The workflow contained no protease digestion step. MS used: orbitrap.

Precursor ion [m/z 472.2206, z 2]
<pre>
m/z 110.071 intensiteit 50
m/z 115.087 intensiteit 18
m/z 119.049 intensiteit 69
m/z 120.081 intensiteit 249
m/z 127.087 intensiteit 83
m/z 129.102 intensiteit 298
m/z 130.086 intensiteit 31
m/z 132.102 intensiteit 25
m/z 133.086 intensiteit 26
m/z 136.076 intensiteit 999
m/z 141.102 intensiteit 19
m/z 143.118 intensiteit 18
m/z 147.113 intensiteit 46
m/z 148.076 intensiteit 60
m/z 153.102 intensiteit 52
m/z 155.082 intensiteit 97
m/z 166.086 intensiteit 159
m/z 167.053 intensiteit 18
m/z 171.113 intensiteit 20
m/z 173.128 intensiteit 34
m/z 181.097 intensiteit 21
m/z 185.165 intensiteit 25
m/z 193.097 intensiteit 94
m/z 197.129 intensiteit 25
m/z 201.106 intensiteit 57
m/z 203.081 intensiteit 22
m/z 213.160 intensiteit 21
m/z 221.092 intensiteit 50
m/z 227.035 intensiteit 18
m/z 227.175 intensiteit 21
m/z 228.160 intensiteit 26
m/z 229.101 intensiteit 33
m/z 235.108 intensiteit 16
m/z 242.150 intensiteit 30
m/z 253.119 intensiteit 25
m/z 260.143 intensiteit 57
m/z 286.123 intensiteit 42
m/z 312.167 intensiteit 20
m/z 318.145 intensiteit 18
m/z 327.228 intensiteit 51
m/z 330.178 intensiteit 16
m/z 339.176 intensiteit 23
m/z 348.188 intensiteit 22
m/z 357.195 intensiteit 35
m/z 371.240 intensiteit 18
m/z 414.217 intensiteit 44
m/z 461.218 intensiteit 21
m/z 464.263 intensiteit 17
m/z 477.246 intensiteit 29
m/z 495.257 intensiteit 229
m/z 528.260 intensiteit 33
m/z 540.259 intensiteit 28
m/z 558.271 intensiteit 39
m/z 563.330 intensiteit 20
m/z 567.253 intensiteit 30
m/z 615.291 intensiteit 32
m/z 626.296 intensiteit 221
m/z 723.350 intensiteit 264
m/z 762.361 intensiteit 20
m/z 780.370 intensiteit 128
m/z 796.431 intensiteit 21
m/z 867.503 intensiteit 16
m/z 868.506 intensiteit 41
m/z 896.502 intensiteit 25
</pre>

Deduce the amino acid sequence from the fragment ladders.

Converting the precursor at m/z 472.2206 (2+) to neutral mass gives 942.427 Da.

y series, read from the C-terminus, starting from water plus a proton (19.018):
y1 166.086: +147.068 = F
y2 253.119: +87.033 = S
y? 495.257: +242.138 = possibly E + L/I, or K + N (order not shown)
y? 626.296: +131.039 = M
y? 723.350: +97.054 = P
y? 780.370: +57.020 = G
The gap from the last y ion to the whole peptide (MH+) is 163.06, which corresponds to Y

Reading from the N-terminal end, the b series starts at a proton (1.007):
b2 221.092: +220.085 = possibly G + Y (order not shown)
b3 318.145: +97.053 = P

What the steps support is YGPM[242.138]SF; they leave the rest open.

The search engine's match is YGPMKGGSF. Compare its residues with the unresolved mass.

- KGG: calculated 242.138, observed 242.138
The whole peptide comes to 942.427 Da, against 942.427 measured.

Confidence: high, 99%
What each peak is: F immonium 120.081, int(GP-CO) 127.087, Y immonium 136.076, y1-H2O 148.076, int(GP) 155.082, y1 166.086, a2 193.097, int(PM-CO) 201.106, b2-H2O 203.081, b2 221.092, int(PM) 229.101, y2-H2O 235.108, y2 253.119, int(MK) 260.143, int(GPM) 286.123, b3 318.145, int(KGGS) 330.178, int(PMK) 357.195, int(GPMK) 414.217, y5-H2O 477.246, y5 495.257, int(PMKGGS) 558.271, y6 626.296, y7 723.350, y8-H2O 762.361, y8 780.370